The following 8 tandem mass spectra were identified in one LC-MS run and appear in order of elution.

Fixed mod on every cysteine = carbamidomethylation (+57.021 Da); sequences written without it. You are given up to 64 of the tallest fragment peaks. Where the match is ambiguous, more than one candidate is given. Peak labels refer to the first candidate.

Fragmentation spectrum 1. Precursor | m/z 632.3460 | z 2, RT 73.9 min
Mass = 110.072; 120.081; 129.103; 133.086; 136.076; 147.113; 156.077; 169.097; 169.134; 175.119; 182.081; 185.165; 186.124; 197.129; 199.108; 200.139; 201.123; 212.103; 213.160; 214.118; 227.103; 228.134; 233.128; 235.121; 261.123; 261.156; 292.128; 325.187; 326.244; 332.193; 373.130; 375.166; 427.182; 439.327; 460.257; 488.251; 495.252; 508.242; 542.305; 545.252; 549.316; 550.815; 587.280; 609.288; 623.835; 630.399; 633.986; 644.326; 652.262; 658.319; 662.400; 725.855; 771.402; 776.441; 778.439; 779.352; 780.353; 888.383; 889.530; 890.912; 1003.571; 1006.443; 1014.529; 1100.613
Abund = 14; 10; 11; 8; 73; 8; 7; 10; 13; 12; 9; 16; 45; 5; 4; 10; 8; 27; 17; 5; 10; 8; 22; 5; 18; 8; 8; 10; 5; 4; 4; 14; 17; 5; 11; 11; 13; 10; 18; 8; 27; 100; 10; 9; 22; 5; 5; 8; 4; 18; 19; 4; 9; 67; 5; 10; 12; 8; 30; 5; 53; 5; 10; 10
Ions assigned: 175.119 is y1 +R; 549.316 is y4 +NFL; 662.400 is y5 +I; 776.441 is y6 +N; 889.530 is y7 +I; 1003.571 is y8 +N; 1100.613 is y9 +P; 550.815 is y9++; 261.123 is b2 +YP; 375.166 is b3 +N; 488.251 is b4 +I; 542.305 is y9-NH3++; 233.128 is a2; 460.257 is a4; 623.835 is p-NH3++; 200.139 is NI-CO internal; 212.103 is PN internal; 228.134 is NI internal; 325.187 is PNI internal; 120.081 is immonium F; 136.076 is immonium Y
Possible identities:
1. YPNININFLR 0.99

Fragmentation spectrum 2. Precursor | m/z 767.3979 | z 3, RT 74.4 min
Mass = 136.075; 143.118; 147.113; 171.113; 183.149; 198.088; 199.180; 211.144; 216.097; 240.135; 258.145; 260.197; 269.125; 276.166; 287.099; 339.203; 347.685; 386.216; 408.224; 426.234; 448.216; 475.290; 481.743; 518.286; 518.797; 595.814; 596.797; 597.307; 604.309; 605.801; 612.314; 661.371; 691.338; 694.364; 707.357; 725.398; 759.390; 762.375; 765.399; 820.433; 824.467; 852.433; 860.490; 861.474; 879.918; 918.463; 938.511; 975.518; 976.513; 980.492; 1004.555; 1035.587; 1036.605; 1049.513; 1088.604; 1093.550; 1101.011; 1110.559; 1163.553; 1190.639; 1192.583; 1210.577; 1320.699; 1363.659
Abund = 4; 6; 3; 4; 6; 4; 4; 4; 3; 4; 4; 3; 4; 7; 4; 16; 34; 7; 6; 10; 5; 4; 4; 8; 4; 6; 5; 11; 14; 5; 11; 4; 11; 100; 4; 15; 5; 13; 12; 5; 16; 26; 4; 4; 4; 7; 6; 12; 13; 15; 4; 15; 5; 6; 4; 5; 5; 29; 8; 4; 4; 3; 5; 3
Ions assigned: 386.216 is y3 +PNR; 597.307 is y5 +PN; 694.364 is y6 +P; 347.685 is y6++; 765.399 is y7 +A; 852.433 is y8 +S; 980.492 is y9 +Q; 1190.639 is y11 +PL; 595.814 is y11++; 426.234 is b4; 612.314 is b5 +W; 725.398 is b6 +L; 824.467 is b7 +V; 938.511 is b8 +N; 1110.559 is b10 +GD; 1320.699 is b12 +PL; 481.743 is y9-H2O++; 408.224 is b4-H2O; 171.113 is a2; 183.149 is PL-CO internal; 198.088 is QS-H2O internal; 211.144 is PL internal; 216.097 is QS internal; 287.099 is NGD internal; 339.203 is PLQ internal
Possible identities:
1. PTVQWLVNGDPLQSAPPNPNR 0.99

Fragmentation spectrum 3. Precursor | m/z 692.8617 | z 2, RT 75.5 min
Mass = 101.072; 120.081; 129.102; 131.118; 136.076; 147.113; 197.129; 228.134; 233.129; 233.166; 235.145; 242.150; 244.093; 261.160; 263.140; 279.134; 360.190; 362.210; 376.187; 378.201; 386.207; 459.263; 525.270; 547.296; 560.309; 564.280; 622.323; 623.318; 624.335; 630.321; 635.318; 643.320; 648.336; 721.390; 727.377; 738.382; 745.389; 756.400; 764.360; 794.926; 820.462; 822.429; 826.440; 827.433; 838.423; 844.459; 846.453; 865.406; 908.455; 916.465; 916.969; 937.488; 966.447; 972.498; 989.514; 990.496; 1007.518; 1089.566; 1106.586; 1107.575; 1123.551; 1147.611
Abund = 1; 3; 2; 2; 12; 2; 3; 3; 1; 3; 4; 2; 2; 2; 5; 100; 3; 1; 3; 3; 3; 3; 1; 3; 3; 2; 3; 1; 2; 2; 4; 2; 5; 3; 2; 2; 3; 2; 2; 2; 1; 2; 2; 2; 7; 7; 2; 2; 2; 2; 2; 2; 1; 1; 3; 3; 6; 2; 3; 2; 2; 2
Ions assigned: 279.134 is y2 +PY; 378.201 is y3 +V; 838.423 is y7; 263.140 is b2 +YV; 362.210 is b3 +V; 547.296 is b5 +GQ; 648.336 is b6 +T; 745.389 is b7 +P; 844.459 is b8 +V; 1007.518 is b9 +Y; 1106.586 is b10 +V; 360.190 is y3-H2O; 630.321 is b6-H2O; 727.377 is b7-H2O; 826.440 is b8-H2O; 827.433 is b8-NH3; 989.514 is b9-H2O; 990.496 is b9-NH3; 1089.566 is b10-NH3; 235.145 is a2; 197.129 is PV internal; 386.207 is VGQT internal; 459.263 is PVYV internal; 101.072 is immonium Q; 136.076 is immonium Y
Possible identities:
1. YVVGQTPVYVPY 0.99

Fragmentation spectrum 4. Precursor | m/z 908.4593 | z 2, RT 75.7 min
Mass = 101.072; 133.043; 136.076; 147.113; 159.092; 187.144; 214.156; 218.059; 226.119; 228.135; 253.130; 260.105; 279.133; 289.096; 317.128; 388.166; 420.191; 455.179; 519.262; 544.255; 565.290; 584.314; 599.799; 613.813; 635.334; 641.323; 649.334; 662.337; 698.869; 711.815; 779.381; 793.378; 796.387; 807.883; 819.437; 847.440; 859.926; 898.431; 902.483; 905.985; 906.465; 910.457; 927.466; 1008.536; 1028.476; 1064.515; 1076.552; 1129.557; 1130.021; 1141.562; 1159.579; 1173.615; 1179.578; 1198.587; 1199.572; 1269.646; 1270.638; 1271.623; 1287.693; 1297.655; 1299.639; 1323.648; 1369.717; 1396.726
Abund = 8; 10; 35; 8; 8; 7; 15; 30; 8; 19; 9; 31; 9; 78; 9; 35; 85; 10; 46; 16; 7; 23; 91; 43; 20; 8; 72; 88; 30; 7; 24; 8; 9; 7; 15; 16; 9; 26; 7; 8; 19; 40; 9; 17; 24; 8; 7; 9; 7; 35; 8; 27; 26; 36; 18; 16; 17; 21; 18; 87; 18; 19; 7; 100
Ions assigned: 420.191 is y4; 519.262 is y5 +V; 228.135 is b2 +VQ; 584.314 is b5 +AER; 796.387 is b7 +PD; 1028.476 is b9 +TM; 1141.562 is b10 +L; 1198.587 is b11 +G; 599.799 is b11++; 1297.655 is b12 +V; 649.334 is b12++; 1396.726 is b13 +V; 698.869 is b13++; 779.381 is b7-NH3; 218.059 is CG internal; 260.105 is VC internal; 289.096 is CGA internal; 317.128 is VCG internal; 388.166 is VCGA internal; 101.072 is immonium Q; 133.043 is immonium C(cam)
Possible identities:
1. VQAERPDTMLGVVCGAL 0.99

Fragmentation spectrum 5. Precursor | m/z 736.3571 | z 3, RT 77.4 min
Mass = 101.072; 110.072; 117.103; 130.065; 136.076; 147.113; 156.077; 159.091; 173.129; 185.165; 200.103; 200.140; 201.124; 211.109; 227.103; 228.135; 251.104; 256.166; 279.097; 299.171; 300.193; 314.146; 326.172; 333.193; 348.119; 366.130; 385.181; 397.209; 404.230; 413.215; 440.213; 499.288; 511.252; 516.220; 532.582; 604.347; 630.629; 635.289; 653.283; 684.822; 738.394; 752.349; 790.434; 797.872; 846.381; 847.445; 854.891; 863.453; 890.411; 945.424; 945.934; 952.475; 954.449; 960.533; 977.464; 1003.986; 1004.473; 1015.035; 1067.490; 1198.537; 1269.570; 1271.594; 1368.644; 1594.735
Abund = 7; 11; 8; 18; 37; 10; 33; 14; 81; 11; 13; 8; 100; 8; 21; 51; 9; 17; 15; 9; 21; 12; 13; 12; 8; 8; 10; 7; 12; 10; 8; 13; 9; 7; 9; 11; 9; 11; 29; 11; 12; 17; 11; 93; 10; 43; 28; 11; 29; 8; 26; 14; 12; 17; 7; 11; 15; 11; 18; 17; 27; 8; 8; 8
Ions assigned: 156.077 is y1 +H; 385.181 is y3 +TQ; 516.220 is y4 +M; 653.283 is y5 +H; 752.349 is y6 +V; 952.475 is y8 +SI; 1067.490 is y9 +D; 1198.537 is y10 +M; 1269.570 is y11 +A; 635.289 is y11++; 1368.644 is y12 +V; 684.822 is y12++; 1594.735 is y14 +PE; 797.872 is y14++; 854.891 is y15++ +N; 890.411 is y16++ +A; 954.449 is y17++ +Q; 1003.986 is y18++ +V; 201.124 is b2 +SL; 300.193 is b3 +V; 499.288 is b5 +QA; 846.381 is y15-NH3++; 945.424 is y17-H2O++; 945.934 is y17-NH3++; 173.129 is a2; 200.103 is QA internal; 200.140 is VQ-CO internal; 227.103 is PE internal; 228.135 is VQ internal; 299.171 is VQA internal; 314.146 is QAN internal; 326.172 is PEV internal; 397.209 is PEVA internal; 413.215 is VQAN internal; 440.213 is NPEV internal; 101.072 is immonium Q; 110.072 is immonium H
Possible identities:
1. SLVQANPEVAMDSIVHMTQH 0.99

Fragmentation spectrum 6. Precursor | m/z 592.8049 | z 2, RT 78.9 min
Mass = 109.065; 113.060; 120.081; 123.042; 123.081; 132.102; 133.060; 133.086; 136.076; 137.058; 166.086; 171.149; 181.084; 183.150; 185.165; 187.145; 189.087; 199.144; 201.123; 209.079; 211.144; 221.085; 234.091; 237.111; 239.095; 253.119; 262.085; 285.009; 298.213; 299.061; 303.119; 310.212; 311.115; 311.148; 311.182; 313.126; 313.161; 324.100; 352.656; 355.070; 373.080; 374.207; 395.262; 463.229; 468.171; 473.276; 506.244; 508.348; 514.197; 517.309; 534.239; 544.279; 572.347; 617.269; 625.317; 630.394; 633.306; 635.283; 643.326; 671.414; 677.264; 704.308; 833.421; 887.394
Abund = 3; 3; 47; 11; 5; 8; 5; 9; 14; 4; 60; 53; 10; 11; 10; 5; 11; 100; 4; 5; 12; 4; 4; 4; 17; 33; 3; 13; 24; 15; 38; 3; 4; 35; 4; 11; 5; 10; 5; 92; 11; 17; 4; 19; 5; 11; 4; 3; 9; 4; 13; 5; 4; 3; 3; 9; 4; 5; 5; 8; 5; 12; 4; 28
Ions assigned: 166.086 is y1 +F; 253.119 is y2 +S; 514.197 is y4 +CT; 677.264 is y5 +Y; 887.394 is y7 +PI; 199.144 is b2 +VV; 298.213 is b3 +V; 395.262 is b4 +P; 508.348 is b5 +I; 671.414 is b6 +Y; 171.149 is a2; 183.150 is PI-CO internal; 189.087 is TS internal; 211.144 is PI internal; 234.091 is CT-CO internal; 262.085 is CT internal; 310.212 is VPI internal; 324.100 is YC internal; 374.207 is PIY internal; 473.276 is VPIY internal; 534.239 is PIYC internal; 635.283 is PIYCT internal; 120.081 is immonium F; 136.076 is immonium Y
Possible identities:
1. VVVPIYCTSF 0.99

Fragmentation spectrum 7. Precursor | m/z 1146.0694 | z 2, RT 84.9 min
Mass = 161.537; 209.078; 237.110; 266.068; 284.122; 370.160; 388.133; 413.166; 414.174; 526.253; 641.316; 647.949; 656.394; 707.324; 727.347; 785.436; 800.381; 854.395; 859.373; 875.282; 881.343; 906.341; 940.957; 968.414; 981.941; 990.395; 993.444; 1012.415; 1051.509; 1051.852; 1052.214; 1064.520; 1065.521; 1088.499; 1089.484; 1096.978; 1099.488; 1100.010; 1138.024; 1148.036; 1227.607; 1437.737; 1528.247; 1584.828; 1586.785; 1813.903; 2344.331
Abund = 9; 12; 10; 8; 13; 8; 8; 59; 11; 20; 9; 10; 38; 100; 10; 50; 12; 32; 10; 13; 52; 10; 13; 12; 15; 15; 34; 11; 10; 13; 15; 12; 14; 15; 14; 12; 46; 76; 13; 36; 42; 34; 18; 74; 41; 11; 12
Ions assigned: 707.324 is y6; 854.395 is y7 +F; 1064.520 is y9 +PL; 656.394 is b6; 785.436 is b7 +E; 1227.607 is b11; 1437.737 is b13 +PL; 1584.828 is b14 +F; 284.122 is PAD internal; 413.166 is PADE internal; 526.253 is PADEL internal; 1065.521 is y9 iso1
Possible identities:
1. KLDVTVEPSEEPLFPADELY 0.90

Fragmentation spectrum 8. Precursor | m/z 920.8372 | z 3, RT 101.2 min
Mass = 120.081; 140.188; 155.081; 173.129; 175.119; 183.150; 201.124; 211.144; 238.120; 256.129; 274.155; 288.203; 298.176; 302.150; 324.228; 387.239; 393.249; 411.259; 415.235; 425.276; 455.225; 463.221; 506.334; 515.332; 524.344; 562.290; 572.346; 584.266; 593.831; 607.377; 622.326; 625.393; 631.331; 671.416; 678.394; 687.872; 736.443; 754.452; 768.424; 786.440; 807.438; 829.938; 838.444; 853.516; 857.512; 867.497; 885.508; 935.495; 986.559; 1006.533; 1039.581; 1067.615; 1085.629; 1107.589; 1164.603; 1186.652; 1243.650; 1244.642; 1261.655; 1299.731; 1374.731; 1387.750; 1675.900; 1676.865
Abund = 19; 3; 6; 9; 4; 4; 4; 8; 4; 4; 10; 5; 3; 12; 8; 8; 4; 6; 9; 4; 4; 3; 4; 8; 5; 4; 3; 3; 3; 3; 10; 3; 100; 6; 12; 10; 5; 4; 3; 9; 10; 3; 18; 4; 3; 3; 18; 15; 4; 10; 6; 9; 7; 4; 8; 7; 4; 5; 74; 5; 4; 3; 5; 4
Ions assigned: 175.119 is y1 +R; 288.203 is y2 +I; 515.332 is y5 +GGI; 678.394 is y6 +Y; 807.438 is y7 +E; 935.495 is y8 +Q; 1006.533 is y9 +A; 1107.589 is y10 +T; 1164.603 is y11 +G; 1261.655 is y12 +P; 631.331 is y12++; 1374.731 is y13 +L; 687.872 is y13++; 838.444 is y16++ +PGF; 201.124 is b2 +SI; 298.176 is b3 +P; 411.259 is b4 +L; 524.344 is b5 +I; 625.393 is b6 +T; 986.559 is b9 +FVD; 1085.629 is b10 +V; 1243.650 is y12-H2O; 622.326 is y12-H2O++; 829.938 is y16-NH3++; 393.249 is b4-H2O; 506.334 is b5-H2O; 607.377 is b6-H2O; 754.452 is b7-H2O; 853.516 is b8-H2O; 1067.615 is b10-H2O; 173.129 is a2; 155.081 is PG internal; 183.150 is IP-CO internal; 211.144 is IP internal; 238.120 is PGT-H2O internal; 256.129 is PGT internal; 302.150 is PGF internal; 324.228 is IPL internal; 415.235 is PGFL internal; 425.276 is PLIT internal; 455.225 is PGTAQ internal; 463.221 is TFVD internal; 572.346 is PLITF internal; 584.266 is PGTAQE internal; 671.416 is PLITFV internal; 120.081 is immonium F
Possible identities:
1. SIPLITFVDVPGFLPGTAQEYGGIIR 0.99

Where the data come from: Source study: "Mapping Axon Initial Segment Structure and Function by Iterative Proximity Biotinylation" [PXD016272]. Sample organism: Rattus norvegicus. The study maps the proteome of the neuronal axon initial segment by proximity biotinylation in cultured rat hippocampal neurons. BirA* was fused to NF186, Ndel1 or Trim46 to target membrane, cytosolic and microtubule compartments, with a non-targeted mutant (NF186 lacking FIGQY) or a reversed fusion orientation as comparison. Biotinylated proteins were captured on streptavidin and quantified by spectral counts. Proteins were subjected to digestion with trypsin. Fragmentation technique: HCD.